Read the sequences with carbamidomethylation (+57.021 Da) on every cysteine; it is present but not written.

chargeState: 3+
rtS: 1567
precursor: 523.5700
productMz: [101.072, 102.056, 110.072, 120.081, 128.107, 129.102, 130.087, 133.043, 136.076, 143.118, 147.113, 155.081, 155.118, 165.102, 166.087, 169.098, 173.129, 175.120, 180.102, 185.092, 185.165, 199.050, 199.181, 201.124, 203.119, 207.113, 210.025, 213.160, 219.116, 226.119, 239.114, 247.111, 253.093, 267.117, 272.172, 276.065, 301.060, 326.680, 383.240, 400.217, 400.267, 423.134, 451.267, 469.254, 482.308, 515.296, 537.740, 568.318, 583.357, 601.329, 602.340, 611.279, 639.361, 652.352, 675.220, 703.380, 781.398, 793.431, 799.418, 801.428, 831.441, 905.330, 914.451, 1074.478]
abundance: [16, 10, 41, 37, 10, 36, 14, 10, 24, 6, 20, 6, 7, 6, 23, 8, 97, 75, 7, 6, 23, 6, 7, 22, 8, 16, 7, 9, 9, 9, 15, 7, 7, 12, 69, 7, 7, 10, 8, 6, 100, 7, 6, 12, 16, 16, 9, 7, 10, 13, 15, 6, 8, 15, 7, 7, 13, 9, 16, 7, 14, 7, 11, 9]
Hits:
#1 SLM[Oxidation]FCDFHDPKR | 0.99
Modifications: oxidation on M3 | Chemical formula: C68H101N19O20S2 | Precursor error: -1.9 ppm | Source protein: Dynein axonemal heavy chain 7 (DNAH7, Q8WXX0) | Organism: Homo sapiens | Precursor neutral mass: 1567.688 Da | Residues whose order the peaks leave open: S1-L2, P10-K11
Assignments: 400.267 y3; 173.129 a2; 175.120 y1; 110.072 H immonium; 120.081 F immonium; 201.124 b2; 515.296 y4; 799.418 y6; 652.352 y5; 914.451 y7; 326.680 y5++; 133.043 C(cam) immonium; 537.740 y8++; 1074.478 y8; 383.240 y3-NH3; 423.134 int. FCD; 253.093 int. HD; 276.065 int. CD; 611.279 y9++; 400.217 y6++

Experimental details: Taxonomy: Homo sapiens. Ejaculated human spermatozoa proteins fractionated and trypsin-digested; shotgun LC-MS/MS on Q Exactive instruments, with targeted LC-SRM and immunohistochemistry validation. The digesting enzyme was trypsin. Fragmentation by HCD.